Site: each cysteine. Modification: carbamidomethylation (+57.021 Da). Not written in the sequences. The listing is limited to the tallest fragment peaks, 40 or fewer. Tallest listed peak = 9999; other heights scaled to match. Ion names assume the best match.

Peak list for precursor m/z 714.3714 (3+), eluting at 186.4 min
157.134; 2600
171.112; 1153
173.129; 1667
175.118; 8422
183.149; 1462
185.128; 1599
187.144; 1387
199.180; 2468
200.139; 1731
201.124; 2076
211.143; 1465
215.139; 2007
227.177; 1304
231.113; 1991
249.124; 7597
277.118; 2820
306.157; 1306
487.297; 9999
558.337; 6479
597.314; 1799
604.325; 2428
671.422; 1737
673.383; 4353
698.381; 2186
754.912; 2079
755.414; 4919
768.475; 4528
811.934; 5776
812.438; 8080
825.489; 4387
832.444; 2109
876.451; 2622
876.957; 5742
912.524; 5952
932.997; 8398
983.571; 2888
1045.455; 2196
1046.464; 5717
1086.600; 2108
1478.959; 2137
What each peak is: -
Interpretation: unknown
Precursor neutral mass: 2140.092 Da

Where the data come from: Organism of origin: Pseudomonas aeruginosa PAO1. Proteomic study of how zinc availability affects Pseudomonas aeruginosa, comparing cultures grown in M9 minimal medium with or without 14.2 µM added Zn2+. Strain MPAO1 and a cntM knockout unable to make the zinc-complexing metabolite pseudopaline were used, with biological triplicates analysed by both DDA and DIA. Sample details: material: cells; medium: M9 minimal medium; time: 16 h (mid-log phase). The protease used was trypsin. The instrument in this experiment was Q Exactive.